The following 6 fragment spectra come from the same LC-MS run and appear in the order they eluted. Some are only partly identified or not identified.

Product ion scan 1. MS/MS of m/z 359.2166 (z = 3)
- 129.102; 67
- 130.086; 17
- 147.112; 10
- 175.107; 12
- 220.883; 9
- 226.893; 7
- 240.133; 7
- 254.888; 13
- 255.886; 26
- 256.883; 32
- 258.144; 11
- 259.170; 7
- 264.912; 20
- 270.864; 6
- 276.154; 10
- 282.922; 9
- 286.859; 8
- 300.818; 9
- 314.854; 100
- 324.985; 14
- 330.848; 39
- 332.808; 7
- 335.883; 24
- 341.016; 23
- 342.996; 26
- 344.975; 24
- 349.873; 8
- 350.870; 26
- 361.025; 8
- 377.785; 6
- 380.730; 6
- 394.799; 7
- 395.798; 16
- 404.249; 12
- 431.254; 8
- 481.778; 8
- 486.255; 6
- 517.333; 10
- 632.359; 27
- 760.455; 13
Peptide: ITTKDLKEK
Probability correct: 0.99
Other candidates: -
Protein match: Prothymosin alpha (PTMA, P06454) | Taxon: Homo sapiens
Explained peaks: 129.102 is y1-H2O; 632.359 is y5; 130.086 is y1-NH3; 760.455 is y6; 404.249 is y3; 258.144 is y2-H2O; 276.154 is y2; 517.333 is y4; 147.112 is y1; 431.254 is y7(2+); 481.778 is y8(2+); 259.170 is y4(2+); 486.255 is internal DLKE; 380.730 is y6(2+)

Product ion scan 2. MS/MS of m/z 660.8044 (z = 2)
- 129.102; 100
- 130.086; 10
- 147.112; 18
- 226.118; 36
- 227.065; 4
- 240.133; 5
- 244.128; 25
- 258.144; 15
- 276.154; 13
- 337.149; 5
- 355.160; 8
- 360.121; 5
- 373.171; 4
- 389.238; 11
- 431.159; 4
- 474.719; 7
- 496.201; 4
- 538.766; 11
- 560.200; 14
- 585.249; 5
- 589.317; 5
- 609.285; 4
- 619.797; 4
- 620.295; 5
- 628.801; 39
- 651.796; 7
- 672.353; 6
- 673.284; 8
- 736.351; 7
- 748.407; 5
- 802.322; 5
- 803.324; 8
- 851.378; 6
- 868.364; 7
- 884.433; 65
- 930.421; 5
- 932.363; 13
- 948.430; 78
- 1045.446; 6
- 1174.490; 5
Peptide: (+42.01)-SDKPDM(+15.99)AEIEK
Probability correct: 0.99
Other candidates: -
Protein match: Thymosin beta-4 (TMSB4X, P62328) | Taxon: Homo sapiens
Explained peaks: 129.102 is y1-H2O; 948.430 is y8; 884.433 is y8-CH4SO; 628.801 is parent-CH4SO(2+); 244.128 is internal DK; 147.112 is y1; 258.144 is y2-H2O; 560.200 is internal PDM(+15.99)AE; 276.154 is y2; 932.363 is b8; 538.766 is y9(2+); 389.238 is y3; 130.086 is y1-NH3; 803.324 is b7; 673.284 is internal PDM(+15.99)AEI; 355.160 is b3-H2O; 868.364 is b8-CH4SO; 736.351 is y6; 474.719 is y8(2+); 651.796 is parent-H2O(2+); 672.353 is y6-CH4SO; 1045.446 is b9; 851.378 is y7; 585.249 is b5; 930.421 is y8-H2O; 1174.490 is b10; 589.317 is y5; 360.121 is internal PDM(+15.99); 227.065 is b2-H2O; 373.171 is b3; 431.159 is internal PDM(+15.99)A

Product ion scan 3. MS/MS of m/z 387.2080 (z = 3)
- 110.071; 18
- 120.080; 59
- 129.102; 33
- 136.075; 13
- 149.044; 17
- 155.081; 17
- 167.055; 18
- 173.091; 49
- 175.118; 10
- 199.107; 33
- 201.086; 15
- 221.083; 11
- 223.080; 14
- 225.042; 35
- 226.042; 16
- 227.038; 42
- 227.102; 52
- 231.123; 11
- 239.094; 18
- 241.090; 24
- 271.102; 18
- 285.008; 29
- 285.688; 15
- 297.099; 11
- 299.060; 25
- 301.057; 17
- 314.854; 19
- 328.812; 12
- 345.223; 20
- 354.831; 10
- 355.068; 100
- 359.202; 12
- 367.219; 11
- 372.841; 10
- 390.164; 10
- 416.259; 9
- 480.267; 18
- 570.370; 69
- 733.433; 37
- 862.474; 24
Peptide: AEPEYPKGIR
Probability correct: 0.98
Other candidates: -
Protein match: Adenylate kinase 2, mitochondrial (AK2, P54819) | Taxon: Homo sapiens
Explained peaks: 570.370 is y5; 173.091 is a2; 733.433 is y6; 862.474 is y7; 345.223 is y3; 480.267 is y8(2+); 201.086 is b2; 285.688 is y5(2+); 136.075 is immonium Y; 367.219 is y6(2+); 175.118 is y1; 390.164 is internal PEY

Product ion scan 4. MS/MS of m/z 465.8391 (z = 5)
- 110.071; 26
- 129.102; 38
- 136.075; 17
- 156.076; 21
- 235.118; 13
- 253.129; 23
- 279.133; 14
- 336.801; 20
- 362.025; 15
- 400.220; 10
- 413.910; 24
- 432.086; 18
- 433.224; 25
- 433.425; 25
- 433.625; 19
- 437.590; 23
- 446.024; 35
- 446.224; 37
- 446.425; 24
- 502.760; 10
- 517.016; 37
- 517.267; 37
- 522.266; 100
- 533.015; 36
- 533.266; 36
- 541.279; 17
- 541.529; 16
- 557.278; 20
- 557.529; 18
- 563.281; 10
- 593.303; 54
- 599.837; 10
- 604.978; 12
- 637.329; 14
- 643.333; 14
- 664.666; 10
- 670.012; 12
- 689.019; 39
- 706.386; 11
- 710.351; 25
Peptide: none found

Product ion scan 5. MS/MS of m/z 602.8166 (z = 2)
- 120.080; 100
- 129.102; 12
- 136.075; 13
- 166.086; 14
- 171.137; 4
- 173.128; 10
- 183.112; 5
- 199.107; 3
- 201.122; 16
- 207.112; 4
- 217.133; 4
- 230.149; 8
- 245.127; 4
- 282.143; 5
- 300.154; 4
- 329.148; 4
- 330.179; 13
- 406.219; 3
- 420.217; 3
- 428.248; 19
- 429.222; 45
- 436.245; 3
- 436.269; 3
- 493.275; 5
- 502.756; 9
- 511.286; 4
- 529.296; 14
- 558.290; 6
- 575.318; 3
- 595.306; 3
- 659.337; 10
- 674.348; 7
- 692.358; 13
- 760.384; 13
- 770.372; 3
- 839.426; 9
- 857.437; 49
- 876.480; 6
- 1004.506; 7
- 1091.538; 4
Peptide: LSFPTTKTYF
Probability correct: 0.99
Other candidates: -
Explained peaks: 120.080 is immonium F; 857.437 is y7; 429.222 is y7(2+); 428.248 is internal PTTK; 201.122 is b2; 166.086 is y1; 529.296 is internal PTTKT; 692.358 is internal PTTKTY; 136.075 is immonium Y; 760.384 is y6; 173.128 is a2; 659.337 is y5; 502.756 is y8(2+); 839.426 is y7-H2O; 230.149 is internal TK; 1004.506 is y8; 558.290 is y4; 876.480 is b8; 183.112 is b2-H2O; 282.143 is internal PTT-H2O; 217.133 is internal FP-CO; 245.127 is internal FP; 1091.538 is y9; 329.148 is y2; 300.154 is internal PTT; 199.107 is internal PT; 420.217 is y7-H2O(2+)

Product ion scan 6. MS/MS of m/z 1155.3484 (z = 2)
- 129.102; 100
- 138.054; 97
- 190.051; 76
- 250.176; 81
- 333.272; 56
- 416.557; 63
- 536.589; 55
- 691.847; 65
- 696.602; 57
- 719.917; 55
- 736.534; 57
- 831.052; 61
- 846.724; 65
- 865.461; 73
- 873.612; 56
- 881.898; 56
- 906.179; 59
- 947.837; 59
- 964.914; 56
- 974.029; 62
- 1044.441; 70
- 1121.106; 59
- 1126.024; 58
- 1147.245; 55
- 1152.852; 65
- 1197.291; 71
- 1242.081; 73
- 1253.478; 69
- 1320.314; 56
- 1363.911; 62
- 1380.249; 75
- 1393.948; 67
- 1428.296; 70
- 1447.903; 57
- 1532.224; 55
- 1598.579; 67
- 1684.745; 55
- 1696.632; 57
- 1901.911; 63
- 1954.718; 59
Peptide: none found

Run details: Material from Homo sapiens was analysed. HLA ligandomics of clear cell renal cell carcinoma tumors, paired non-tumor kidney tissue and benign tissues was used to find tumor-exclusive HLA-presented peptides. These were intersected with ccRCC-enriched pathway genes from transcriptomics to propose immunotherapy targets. Sample preparation did not include digestion with a protease. The measurements used LTQ Orbitrap as the mass spectrometer and HCD for fragmentation.